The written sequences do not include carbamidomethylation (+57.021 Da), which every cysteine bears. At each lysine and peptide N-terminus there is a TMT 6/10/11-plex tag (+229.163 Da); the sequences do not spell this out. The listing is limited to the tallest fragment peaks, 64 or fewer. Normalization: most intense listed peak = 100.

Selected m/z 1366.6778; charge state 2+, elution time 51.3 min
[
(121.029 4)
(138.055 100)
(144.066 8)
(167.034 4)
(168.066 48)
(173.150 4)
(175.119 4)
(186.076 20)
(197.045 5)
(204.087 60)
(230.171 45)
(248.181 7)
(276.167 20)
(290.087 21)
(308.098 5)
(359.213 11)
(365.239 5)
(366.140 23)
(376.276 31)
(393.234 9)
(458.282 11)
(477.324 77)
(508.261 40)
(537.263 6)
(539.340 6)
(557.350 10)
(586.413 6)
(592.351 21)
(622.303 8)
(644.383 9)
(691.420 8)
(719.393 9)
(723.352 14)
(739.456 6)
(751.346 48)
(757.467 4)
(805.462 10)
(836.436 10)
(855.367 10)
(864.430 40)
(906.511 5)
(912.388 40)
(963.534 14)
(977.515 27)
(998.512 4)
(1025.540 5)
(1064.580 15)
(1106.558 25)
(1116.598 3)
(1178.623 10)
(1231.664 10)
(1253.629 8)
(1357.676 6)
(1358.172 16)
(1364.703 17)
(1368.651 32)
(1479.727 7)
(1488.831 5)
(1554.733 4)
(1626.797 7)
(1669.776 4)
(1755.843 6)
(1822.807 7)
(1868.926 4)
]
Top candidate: YDNEIIEFDWNTGTNVDTK
Est. probability: 99%
Close rivals: none found
Molecular formula: C116[13C]8H184N26[15N]2O41
Theoretical neutral mass: 2731.3383 Da
Error: +1.0 ppm
Matched intensity: 53%
Protein: Apolipoprotein B-100 (Apob, E9Q414)
Protein positions: 1169-1187
Taxon: Mus musculus
Observed mass: 2731.341 Da
Residues whose order the peaks leave open: none
Fragment assignments: 230.171 intact tag, 365.239 a1, 376.276 y1, 393.234 b1, 477.324 y2, 508.261 b2, 592.351 y3, 622.303 b3, 691.420 y4, 723.352 a4, 751.346 b4, 805.462 y5, 836.436 a5, 864.430 b5, 906.511 y6, 963.534 y7, 977.515 b6, 1064.580 y8, 1106.558 b7, 1178.623 y9, 1253.629 b8, 1357.676 parent-H2O++, 1358.172 parent-NH3++, 1364.703 y10, 1368.651 b9, 1479.727 y11, 1554.733 b10, 1626.797 y12, 1755.843 y13, 1868.926 y14

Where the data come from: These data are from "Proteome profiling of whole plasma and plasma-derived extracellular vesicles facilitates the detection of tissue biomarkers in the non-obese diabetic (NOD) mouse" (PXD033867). The sample was prepared from Mus musculus. Plasma from pre-diabetic NOD mice (a type 1 diabetes model) was profiled as whole depleted plasma and as plasma-derived extracellular vesicle fractions. The aim was to test whether parallel analysis increases proteome depth and helps find tissue-enriched proteins. Plasma depleted of albumin, transferrin and IgG, TMT 10-plex labelled, peptides fractionated by HiRIEF (IPG 3-10), then LC-MS/MS on Q Exactive HF. Recorded for this sample: strain: NOD; fraction: HiRIEF fraction 02. Protein digestion was performed with trypsin. The fragmentation method was HCD, and the measurements were made on Q Exactive HF.